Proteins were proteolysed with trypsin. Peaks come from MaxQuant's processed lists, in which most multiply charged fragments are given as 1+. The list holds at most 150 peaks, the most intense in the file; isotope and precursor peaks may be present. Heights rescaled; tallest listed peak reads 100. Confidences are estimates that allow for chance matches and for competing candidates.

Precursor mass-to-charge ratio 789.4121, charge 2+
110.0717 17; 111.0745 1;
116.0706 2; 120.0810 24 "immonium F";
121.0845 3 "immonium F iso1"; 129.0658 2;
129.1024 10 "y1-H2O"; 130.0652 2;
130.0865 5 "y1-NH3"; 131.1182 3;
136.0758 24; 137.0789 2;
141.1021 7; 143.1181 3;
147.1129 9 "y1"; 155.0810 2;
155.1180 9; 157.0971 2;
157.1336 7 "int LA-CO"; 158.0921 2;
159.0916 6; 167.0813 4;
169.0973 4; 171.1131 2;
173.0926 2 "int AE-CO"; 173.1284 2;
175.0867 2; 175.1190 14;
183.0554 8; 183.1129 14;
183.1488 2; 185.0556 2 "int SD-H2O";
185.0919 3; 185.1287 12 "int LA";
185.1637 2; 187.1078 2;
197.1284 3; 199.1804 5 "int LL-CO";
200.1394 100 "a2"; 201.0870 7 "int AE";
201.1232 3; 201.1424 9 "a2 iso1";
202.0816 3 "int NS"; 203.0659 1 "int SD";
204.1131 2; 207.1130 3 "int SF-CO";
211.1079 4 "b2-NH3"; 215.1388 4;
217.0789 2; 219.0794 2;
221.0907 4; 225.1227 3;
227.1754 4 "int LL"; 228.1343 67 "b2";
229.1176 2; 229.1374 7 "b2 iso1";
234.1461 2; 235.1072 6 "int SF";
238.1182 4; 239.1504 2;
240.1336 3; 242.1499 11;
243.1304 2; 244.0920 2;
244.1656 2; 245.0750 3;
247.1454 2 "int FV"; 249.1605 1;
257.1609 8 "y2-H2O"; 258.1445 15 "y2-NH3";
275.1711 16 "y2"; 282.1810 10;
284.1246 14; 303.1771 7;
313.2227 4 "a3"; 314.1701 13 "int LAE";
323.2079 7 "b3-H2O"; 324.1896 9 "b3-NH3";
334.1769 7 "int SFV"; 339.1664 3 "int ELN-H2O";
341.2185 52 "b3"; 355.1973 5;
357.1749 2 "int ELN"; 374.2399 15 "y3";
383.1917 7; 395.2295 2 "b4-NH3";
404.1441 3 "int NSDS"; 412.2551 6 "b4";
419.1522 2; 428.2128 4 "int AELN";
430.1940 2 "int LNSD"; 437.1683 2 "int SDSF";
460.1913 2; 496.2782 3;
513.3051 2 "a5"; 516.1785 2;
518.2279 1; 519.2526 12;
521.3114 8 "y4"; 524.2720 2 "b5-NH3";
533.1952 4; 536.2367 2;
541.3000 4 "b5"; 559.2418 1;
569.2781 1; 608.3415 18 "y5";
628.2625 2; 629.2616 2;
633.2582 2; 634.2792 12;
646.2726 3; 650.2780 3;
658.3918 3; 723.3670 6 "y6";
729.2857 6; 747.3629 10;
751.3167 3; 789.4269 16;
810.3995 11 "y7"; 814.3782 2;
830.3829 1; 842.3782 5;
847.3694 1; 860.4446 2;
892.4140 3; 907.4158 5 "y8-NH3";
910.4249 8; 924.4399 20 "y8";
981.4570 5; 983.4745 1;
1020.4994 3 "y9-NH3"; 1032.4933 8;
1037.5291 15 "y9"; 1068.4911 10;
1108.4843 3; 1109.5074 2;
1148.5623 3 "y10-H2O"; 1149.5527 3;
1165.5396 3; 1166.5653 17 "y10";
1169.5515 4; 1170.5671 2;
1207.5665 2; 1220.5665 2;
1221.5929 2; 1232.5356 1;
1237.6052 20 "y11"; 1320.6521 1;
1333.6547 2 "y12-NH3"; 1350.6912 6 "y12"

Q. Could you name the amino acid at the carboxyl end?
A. K (lysine).

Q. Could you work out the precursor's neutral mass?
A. Taking the proton mass 1.00728 off the m/z and then multiplying by 2 gives 1576.810 Da.

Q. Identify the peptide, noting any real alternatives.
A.
1. NLLAELNSDSFVQK | 99%